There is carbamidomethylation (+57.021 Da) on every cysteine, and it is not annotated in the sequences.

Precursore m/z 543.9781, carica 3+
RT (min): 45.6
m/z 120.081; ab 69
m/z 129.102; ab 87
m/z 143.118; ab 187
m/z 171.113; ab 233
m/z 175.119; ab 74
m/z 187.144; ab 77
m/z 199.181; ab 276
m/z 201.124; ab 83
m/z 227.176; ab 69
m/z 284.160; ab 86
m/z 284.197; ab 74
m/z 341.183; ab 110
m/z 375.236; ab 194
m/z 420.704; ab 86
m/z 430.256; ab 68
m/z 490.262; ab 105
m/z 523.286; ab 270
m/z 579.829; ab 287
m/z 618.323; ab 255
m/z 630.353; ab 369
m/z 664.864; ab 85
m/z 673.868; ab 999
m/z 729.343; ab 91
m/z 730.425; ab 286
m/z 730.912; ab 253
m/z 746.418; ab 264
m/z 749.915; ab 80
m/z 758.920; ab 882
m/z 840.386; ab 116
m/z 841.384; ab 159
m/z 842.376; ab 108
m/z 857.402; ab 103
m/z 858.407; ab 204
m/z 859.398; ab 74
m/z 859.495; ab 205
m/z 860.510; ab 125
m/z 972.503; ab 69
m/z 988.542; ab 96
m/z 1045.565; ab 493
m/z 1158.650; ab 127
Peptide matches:
1. LGLSTLGELKQN(+0.98)LSR, probability 0.98
Modified residues: deamidation on N12
Formula: C70H124N20O24
Precursor error: +1.7 ppm
Source protein: Tumor protein D54 (TPD52L2, O43399)
Location: 81-95
Neutral mass: 1628.912 Da
Assigned peaks:
m/z 120.081; ab 69; id none
m/z 129.102; ab 87; id none
m/z 143.118; ab 187; id a2
m/z 171.113; ab 233; id b2
m/z 175.119; ab 74; id y1
m/z 187.144; ab 77; id none
m/z 199.181; ab 276; id none
m/z 201.124; ab 83; id int(LS)
m/z 227.176; ab 69; id none
m/z 284.160; ab 86; id none
m/z 284.197; ab 74; id b3
m/z 341.183; ab 110; id none
m/z 375.236; ab 194; id y3
m/z 420.704; ab 86; id none
m/z 430.256; ab 68; id y7 2+
m/z 490.262; ab 105; id y4
m/z 523.286; ab 270; id y9 2+
m/z 579.829; ab 287; id y10 2+
m/z 618.323; ab 255; id y5
m/z 630.353; ab 369; id y11 2+
m/z 664.864; ab 85; id y12-H2O 2+
m/z 673.868; ab 999; id y12 2+
m/z 729.343; ab 91; id none
m/z 730.425; ab 286; id none
m/z 730.912; ab 253; id none
m/z 746.418; ab 264; id y6
m/z 749.915; ab 80; id y14-H2O 2+
m/z 758.920; ab 882; id y14 2+
m/z 840.386; ab 116; id none
m/z 841.384; ab 159; id none
m/z 842.376; ab 108; id none
m/z 857.402; ab 103; id none
m/z 858.407; ab 204; id none
m/z 859.398; ab 74; id none
m/z 859.495; ab 205; id y7
m/z 860.510; ab 125; id none
m/z 972.503; ab 69; id none
m/z 988.542; ab 96; id y8
m/z 1045.565; ab 493; id y9
m/z 1158.650; ab 127; id y10

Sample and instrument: Origin (species): Homo sapiens. Protease for the digest: trypsin. The method of fragmentation was HCD.